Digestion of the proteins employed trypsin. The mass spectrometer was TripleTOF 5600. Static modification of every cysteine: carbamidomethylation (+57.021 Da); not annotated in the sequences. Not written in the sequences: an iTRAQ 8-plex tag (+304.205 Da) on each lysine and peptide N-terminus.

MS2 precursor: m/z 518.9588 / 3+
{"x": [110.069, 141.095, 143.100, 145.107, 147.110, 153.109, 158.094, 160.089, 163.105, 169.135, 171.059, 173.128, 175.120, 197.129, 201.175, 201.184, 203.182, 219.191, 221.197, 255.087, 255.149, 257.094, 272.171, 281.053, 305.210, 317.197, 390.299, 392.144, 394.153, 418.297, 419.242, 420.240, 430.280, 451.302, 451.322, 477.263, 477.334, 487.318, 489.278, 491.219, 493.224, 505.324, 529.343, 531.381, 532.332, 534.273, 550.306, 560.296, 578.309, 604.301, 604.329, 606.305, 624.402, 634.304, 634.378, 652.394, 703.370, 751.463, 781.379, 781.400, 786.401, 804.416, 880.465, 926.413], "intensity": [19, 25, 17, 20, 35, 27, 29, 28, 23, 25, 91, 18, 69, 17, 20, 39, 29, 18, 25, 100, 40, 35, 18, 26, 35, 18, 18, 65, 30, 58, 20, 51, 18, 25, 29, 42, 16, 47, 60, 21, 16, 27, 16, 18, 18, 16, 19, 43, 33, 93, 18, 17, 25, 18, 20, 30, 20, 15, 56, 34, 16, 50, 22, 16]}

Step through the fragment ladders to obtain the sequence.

A neutral mass of 1553.855 Da follows from the precursor at m/z 518.9588 with charge 3+.

y series, read from the C-terminus, beginning at water plus a proton (19.018):
y1 175.120: +156.102 = R
y? 489.278: +314.158 = a gap, not read here
y? 604.301: +115.023 = D
y? 703.370: +99.069 = V
y? 804.416: +101.046 = T
Subtract the last y ion from the whole peptide (MH+): 750.45 = a gap, not read here

b ladder, read from the N-terminal end, beginning with a proton (1.007):
b1 418.297: +417.290 = L/I with the terminal +304.21
b2 505.324: +87.027 = S
b3 652.394: +147.070 = F
b4 751.463: +99.069 = V

So far the sequence reads LSFVTVD[314.158]R, with masses in place of the unread parts. I and L are not distinguished.

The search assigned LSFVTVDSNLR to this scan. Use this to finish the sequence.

SNL weighs 314.159, for the gap of 314.158.
Peptide mass: 1553.872 Da (calculated).

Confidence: confident
Fragment annotation: 158.094 y1-NH3, 175.120 y1, 305.210 intact tag, 390.299 a1, 418.297 b1, 477.334 a2, 487.318 b2-H2O, 489.278 y4, 505.324 b2, 560.296 y10-H2O²⁺, 604.301 y5, 624.402 a3, 634.378 b3-H2O, 652.394 b3, 703.370 y6, 751.463 b4, 786.401 y7-H2O, 804.416 y7